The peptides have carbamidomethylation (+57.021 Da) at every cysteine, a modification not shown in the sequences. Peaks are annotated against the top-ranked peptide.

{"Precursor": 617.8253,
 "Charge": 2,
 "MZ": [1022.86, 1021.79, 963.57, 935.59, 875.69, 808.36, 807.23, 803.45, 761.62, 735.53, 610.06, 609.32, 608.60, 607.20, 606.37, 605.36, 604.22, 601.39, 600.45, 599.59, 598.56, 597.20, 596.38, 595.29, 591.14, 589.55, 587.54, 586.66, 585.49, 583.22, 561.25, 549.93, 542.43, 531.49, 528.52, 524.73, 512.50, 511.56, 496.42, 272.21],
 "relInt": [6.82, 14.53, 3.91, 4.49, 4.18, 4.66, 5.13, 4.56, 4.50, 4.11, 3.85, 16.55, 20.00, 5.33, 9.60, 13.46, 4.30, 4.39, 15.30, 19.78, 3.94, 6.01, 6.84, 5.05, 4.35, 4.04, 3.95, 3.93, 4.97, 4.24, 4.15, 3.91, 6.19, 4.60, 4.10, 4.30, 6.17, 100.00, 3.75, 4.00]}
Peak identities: y(5) (605.36); y(7) (761.62); y(9) (1021.79); y(9)^2 (511.56); y(11)^2 (589.55); b(6) (531.49); y(5)-H2O (587.54); prec-H2O^2 (608.60); y(9)+i (1022.86)
Top candidate: GGVPYGVSTIER (prob. 0.99)
Elemental formula: C54H87N15O18
Mass error: +0.6 ppm
Intensity explained: 48%
Backbone bonds with an ion: 5 of 11
Neutral mass: 1233.636 Da
Residues whose order the peaks leave open: G2-V3, P4-Y5, S8-R12

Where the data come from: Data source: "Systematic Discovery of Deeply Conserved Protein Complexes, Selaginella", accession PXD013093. The sample was taken from Selaginella moellendorffii. Conditions of this sample: run type: fraction series; material: green tissue; extract: native protein extract, size exclusion chromatography; fraction: SEC fraction 30. Protease for the digest: trypsin. Instrument used: Orbitrap Fusion Lumos. Fragment masses are of low resolution, good to about 0.5 m/z.